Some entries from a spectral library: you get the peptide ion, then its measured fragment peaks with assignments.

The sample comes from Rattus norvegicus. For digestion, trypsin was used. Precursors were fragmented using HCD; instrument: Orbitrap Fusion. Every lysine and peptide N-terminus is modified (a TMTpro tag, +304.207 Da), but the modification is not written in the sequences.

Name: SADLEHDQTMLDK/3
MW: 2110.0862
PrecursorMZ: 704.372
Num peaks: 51
120.7759 49
148.9575 48
165.4691 49
177.7490 51
199.2379 53
225.6660 680
229.9905 51
230.1709 291
240.0182 51
244.0928 70 int DQ
253.0938 349 int HD
254.9070 53
267.1090 63 int EH
269.0612 50
304.8247 60
305.2152 88 tag ion
323.9195 49
327.1317 53
334.7052 62
381.1519 58 int HDQ
383.1399 56
388.2877 91
388.8666 57
392.2476 100 b(1)
421.2454 56
451.3207 549 y(1)
452.4203 51
463.2838 54 b(2)
478.2104 57
479.2528 202 b(6)^2
479.2852 49
497.6100 46
536.7657 511 b(7)^2
545.2794 213
566.3480 454 y(2)
578.3119 999 b(3)
600.7941 104 b(8)^2
642.3139 254 b(9)-H2O^2
679.4329 203 y(3)
691.3958 393 b(4)
810.4725 236 y(4)
820.4377 986 b(5)
911.5173 64 y(5)
1159.5299 62
1166.3112 53
1216.2725 56
1443.3500 52
1559.2948 55
1891.4333 60
1918.7241 68
1970.3956 54
ID confidence: 99%